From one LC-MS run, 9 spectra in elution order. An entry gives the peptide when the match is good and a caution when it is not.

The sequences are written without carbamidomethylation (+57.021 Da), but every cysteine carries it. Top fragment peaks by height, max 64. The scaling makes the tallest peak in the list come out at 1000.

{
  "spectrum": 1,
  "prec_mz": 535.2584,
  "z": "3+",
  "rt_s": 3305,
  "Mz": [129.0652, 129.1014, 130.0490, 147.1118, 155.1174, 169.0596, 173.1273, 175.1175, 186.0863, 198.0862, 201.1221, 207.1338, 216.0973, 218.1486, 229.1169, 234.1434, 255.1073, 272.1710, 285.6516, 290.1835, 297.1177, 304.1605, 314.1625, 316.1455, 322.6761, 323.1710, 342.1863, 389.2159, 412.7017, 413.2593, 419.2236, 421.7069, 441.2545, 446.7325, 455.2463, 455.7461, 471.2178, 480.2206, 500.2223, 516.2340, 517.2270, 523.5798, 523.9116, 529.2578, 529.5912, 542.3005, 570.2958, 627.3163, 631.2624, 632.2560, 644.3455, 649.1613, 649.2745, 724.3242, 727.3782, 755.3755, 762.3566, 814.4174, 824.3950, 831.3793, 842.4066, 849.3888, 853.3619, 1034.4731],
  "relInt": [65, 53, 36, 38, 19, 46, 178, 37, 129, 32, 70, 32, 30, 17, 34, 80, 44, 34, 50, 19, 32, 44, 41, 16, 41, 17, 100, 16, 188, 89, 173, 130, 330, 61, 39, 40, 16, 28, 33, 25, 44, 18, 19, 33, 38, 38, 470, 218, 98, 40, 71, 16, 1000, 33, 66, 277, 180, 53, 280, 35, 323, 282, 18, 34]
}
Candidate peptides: unidentified

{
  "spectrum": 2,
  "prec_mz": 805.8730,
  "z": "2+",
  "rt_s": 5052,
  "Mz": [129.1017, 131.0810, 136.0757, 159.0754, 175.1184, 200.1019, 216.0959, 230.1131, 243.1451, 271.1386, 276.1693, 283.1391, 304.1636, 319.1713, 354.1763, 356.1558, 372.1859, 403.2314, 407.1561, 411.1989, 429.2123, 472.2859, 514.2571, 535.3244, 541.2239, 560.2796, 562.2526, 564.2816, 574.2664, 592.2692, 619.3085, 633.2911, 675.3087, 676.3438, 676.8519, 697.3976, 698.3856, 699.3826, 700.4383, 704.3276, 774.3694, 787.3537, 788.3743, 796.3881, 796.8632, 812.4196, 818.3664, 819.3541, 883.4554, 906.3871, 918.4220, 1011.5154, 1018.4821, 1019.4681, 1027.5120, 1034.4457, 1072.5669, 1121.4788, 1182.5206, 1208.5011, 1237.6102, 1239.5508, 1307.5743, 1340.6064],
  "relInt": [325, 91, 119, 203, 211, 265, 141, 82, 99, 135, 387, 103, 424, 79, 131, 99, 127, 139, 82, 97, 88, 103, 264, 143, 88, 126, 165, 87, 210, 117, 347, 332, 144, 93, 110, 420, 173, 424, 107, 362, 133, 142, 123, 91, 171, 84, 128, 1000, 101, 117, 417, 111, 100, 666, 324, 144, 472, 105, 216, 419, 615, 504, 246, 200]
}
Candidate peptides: {"AAGATGYTVN(+0.98)AAGGEGSR": "99%"}
Residues whose order the peaks leave open: A1-G3, G6-Y7, G13-E15, G16-S17
Annotation: 175.1184 y1, 319.1713 y3, 562.2526 y6, 633.2911 y7, 704.3276 y8, 819.3541 y9, 918.4220 y10, 1019.4681 y11, 1239.5508 y13, 1340.6064 y14, 200.1019 b3, 271.1386 b4, 372.1859 b5, 592.2692 b7, 354.1763 b5-H2O, 411.1989 b6-H2O, 675.3087 b8-H2O, 774.3694 b9-H2O, 243.1451 a4, 796.8632 precursor-H2O++, 131.0810 int TG-CO, 159.0754 int TG, 230.1131 int GAT, 136.0757 imm Y

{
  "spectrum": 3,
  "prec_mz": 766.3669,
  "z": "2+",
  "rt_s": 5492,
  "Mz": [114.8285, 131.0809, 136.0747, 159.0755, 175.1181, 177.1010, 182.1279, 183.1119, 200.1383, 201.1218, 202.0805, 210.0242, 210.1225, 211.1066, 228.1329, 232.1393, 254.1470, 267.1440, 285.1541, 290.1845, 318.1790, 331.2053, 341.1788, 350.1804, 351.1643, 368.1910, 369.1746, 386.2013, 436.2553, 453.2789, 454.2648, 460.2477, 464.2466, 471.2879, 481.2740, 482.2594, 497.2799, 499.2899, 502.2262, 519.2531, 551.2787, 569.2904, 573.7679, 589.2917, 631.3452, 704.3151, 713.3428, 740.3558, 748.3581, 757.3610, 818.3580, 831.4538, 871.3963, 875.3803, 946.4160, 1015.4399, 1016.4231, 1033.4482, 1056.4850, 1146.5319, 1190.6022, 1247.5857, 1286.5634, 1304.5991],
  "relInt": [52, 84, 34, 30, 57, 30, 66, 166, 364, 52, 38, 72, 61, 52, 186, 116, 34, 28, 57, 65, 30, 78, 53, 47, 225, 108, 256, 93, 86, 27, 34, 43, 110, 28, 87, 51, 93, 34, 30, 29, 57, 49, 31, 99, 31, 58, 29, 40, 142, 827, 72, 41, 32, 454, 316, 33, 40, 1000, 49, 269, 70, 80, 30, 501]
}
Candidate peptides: {"QVGTISAGNDEEVGR": "99%"}
Specificity: one end was not made by the enzyme; Residues whose order the peaks leave open: Q1-V2
Annotation: 175.1181 y1, 232.1393 y2, 331.2053 y3, 460.2477 y4, 589.2917 y5, 704.3151 y6, 818.3580 y7, 875.3803 y8, 946.4160 y9, 1033.4482 y10, 1146.5319 y11, 573.7679 y11++, 1247.5857 y12, 1304.5991 y13, 228.1329 b2, 285.1541 b3, 386.2013 b4, 499.2899 b5, 1015.4399 y10-H2O, 1016.4231 y10-NH3, 210.1225 b2-H2O, 211.1066 b2-NH3, 267.1440 b3-H2O, 368.1910 b4-H2O, 369.1746 b4-NH3, 481.2740 b5-H2O, 482.2594 b5-NH3, 569.2904 b6-NH3, 200.1383 a2, 471.2879 a5, 757.3610 precursor-H2O++, 131.0809 int GT-CO, 159.0755 int GT, 183.1119 int IS-H2O, 201.1218 int IS

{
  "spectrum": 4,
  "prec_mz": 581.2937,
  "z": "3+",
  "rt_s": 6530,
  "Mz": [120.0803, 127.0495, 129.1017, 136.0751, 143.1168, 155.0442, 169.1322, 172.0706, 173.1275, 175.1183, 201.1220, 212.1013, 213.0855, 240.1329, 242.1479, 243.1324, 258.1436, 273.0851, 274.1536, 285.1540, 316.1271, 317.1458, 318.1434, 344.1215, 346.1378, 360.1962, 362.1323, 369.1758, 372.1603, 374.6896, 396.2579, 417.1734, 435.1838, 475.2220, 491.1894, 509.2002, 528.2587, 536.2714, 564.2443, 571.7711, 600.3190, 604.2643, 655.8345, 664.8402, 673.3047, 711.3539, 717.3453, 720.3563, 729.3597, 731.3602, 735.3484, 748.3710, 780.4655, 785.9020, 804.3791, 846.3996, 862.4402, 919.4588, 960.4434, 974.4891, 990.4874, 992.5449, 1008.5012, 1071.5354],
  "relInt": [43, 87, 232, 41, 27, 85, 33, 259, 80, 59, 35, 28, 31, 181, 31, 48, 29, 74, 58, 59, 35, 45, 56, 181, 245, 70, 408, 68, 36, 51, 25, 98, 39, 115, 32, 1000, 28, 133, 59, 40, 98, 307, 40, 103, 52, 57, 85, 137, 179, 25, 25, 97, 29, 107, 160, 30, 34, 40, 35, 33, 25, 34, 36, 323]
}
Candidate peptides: {"GNLEEKPGLSIEDNAR": "99%"}
Specificity: one end was not made by the enzyme; Residues whose order the peaks leave open: G1-N2, G8-L9, N14-A15
Annotation: 175.1183 y1, 360.1962 y3, 475.2220 y4, 604.2643 y5, 717.3453 y6, 804.3791 y7, 974.4891 y9, 1071.5354 y10, 536.2714 y10++, 600.3190 y11++, 664.8402 y12++, 729.3597 y13++, 785.9020 y14++, 172.0706 b2, 285.1540 b3, 655.8345 y12-H2O++, 720.3563 y13-H2O++, 155.0442 b2-NH3, 1008.5012 b10-NH3, 240.1329 int GLS-H2O, 258.1436 int GLS, 396.2579 int KPGL

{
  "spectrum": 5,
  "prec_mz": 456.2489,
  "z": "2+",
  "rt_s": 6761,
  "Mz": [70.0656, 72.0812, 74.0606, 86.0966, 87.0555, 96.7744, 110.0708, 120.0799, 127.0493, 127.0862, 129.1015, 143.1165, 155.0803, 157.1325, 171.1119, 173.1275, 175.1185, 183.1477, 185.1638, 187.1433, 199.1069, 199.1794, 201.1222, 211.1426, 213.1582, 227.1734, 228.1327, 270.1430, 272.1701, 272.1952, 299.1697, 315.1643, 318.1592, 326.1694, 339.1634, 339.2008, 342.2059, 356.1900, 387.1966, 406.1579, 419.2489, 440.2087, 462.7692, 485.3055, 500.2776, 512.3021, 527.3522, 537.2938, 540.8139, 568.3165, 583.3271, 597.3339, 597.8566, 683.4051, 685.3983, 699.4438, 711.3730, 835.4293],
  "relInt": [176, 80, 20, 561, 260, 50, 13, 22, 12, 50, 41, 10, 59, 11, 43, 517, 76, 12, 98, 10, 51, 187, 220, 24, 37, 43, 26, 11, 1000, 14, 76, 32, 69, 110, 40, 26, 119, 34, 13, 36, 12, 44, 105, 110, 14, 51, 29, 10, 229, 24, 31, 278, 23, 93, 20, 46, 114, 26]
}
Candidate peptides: {"SINPLDPR": "99%"}
Specificity: one end was not made by the enzyme; Residues whose order the peaks leave open: S1-I2
Annotation: 175.1185 y1, 272.1701 y2, 387.1966 y3, 500.2776 y4, 597.3339 y5, 299.1697 y5++, 711.3730 y6, 356.1900 y6++, 201.1222 b2, 315.1643 b3, 173.1275 a2, 183.1477 int PL-CO, 211.1426 int PL, 228.1327 int IN, 326.1694 int PLD, 440.2087 int NPLD, 70.0656 imm P, 86.0966 imm L/I, 87.0555 imm N

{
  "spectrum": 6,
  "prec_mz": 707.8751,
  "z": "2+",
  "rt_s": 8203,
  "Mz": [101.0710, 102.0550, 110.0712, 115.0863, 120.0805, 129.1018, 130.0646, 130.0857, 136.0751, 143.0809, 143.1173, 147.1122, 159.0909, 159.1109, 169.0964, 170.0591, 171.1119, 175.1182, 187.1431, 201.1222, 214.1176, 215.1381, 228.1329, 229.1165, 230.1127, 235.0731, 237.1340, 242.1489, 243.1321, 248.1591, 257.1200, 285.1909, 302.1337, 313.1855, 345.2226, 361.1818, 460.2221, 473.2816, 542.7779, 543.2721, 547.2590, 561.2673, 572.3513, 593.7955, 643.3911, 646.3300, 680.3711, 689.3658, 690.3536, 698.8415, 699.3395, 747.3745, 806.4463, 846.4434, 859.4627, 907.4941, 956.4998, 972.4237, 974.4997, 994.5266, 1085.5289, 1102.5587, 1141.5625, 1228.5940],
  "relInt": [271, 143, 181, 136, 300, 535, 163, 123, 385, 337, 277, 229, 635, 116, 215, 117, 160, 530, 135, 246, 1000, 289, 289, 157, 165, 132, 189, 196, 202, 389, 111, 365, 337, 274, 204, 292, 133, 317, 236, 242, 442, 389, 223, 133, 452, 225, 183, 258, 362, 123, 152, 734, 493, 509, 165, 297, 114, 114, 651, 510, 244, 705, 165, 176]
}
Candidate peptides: unknown

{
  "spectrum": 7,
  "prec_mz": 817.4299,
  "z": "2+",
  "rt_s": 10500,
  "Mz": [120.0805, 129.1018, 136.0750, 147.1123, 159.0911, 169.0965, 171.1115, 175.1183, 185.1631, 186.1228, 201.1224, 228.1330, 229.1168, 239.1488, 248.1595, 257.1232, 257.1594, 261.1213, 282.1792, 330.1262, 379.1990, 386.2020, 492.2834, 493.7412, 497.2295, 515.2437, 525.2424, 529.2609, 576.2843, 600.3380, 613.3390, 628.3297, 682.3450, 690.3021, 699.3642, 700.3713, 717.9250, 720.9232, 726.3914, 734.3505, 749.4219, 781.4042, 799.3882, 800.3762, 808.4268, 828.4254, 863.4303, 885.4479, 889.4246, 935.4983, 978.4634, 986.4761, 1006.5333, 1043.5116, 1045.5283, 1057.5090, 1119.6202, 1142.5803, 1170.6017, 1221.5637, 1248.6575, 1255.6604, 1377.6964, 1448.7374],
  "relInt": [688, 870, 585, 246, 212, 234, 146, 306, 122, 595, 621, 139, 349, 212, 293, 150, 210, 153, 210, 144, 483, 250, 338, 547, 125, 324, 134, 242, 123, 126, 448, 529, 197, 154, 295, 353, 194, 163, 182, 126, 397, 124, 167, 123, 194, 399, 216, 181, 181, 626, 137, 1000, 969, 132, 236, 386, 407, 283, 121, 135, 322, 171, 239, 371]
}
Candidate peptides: {"GKAEEIAWSAVIMTK": "99%"}
Specificity: one end was not made by the enzyme; Residues whose order the peaks leave open: G1-K2, S9-A10
Annotation: 147.1123 y1, 248.1595 y2, 379.1990 y3, 492.2834 y4, 749.4219 y7, 935.4983 y8, 1006.5333 y9, 1119.6202 y10, 1248.6575 y11, 1377.6964 y12, 1448.7374 y13, 186.1228 b2, 257.1594 b3, 386.2020 b4, 515.2437 b5, 628.3297 b6, 699.3642 b7, 885.4479 b8, 1043.5116 b10, 1142.5803 b11, 1255.6604 b12, 129.1018 y1-H2O, 169.0965 b2-NH3, 239.1488 b3-H2O, 497.2295 b5-H2O, 808.4268 precursor-H2O++, 171.1115 int AV, 330.1262 int AEE, 159.0911 imm W

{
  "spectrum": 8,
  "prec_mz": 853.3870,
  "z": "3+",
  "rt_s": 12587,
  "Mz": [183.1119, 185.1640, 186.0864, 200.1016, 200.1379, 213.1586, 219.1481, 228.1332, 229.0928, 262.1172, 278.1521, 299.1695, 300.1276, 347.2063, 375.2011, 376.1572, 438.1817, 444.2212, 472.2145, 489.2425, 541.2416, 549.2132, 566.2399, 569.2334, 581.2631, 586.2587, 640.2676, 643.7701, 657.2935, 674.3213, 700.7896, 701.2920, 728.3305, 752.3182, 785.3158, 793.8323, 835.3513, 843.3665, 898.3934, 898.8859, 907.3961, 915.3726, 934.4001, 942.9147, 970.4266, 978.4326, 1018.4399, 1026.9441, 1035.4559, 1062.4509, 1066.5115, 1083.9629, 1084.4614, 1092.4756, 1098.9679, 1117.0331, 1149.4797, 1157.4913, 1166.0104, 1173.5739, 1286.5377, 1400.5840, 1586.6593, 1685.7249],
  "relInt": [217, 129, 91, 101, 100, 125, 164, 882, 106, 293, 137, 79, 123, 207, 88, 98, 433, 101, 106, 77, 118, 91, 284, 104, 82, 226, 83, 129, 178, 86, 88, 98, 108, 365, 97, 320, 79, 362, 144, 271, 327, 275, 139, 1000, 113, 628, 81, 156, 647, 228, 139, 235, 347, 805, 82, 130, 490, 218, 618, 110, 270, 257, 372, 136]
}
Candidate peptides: {"AGVFNNAAQVWNHSFYWQCMK": "99%"}
Residues whose order the peaks leave open: A1-V3, M20-K21
Annotation: 278.1521 y2, 438.1817 y3, 566.2399 y4, 752.3182 y5, 915.3726 y6, 1062.4509 y7, 1149.4797 y8, 1286.5377 y9, 643.7701 y9++, 1400.5840 y10, 700.7896 y10++, 1586.6593 y11, 793.8323 y11++, 1685.7249 y12, 843.3665 y12++, 907.3961 y13++, 942.9147 y14++, 978.4326 y15++, 1035.4559 y16++, 1092.4756 y17++, 1166.0104 y18++, 228.1332 b3, 375.2011 b4, 489.2425 b5, 674.3213 b7, 549.2132 y4-NH3, 785.3158 y11-NH3++, 898.3934 y13-H2O++, 898.8859 y13-NH3++, 934.4001 y14-NH3++, 1026.9441 y16-NH3++, 1083.9629 y17-NH3++, 1157.4913 y18-NH3++, 472.2145 b5-NH3, 586.2587 b6-NH3, 657.2935 b7-NH3, 728.3305 b8-NH3, 200.1379 a3, 347.2063 a4, 186.0864 int NA, 200.1016 int AQ, 229.0928 int NN, 262.1172 int FN, 299.1695 int AQV, 300.1276 int NNA, 376.1572 int FNN, 701.2920 y10++ 13C, 1084.4614 y17-NH3++ 13C

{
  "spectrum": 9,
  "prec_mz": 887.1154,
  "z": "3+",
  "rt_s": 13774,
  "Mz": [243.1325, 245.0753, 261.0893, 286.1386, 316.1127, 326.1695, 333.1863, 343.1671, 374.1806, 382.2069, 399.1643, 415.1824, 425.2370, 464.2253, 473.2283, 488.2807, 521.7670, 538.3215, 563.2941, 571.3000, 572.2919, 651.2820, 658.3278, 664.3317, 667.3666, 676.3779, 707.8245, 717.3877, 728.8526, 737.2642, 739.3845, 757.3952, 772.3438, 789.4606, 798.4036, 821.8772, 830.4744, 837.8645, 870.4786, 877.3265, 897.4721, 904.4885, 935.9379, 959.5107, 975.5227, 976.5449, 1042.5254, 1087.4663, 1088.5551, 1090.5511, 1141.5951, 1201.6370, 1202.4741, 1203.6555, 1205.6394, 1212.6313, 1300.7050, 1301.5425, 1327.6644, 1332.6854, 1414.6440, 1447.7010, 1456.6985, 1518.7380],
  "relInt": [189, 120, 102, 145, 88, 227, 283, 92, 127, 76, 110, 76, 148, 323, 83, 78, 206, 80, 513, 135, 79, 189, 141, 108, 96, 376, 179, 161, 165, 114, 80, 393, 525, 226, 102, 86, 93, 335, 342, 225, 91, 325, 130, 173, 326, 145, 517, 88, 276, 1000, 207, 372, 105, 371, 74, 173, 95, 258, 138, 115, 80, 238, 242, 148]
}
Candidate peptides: {"EGDAKLTVLN(+0.98)VADELEADLIVMGSR": "55%"}
Annotation: 1090.5511 y10, 1332.6854 y12, 1447.7010 y13, 1518.7380 y14, 1042.5254 b10, 521.7670 b10++, 1141.5951 b11, 571.3000 b11++, 1212.6313 b12, 1327.6644 b13, 664.3317 b13++, 1456.6985 b14, 728.8526 b14++, 658.3278 y12-NH3++, 286.1386 int N(+0.98)VA, 316.1127 int ADE

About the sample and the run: The sample was digested using trypsin. Instrument: Q Exactive; fragmentation: HCD.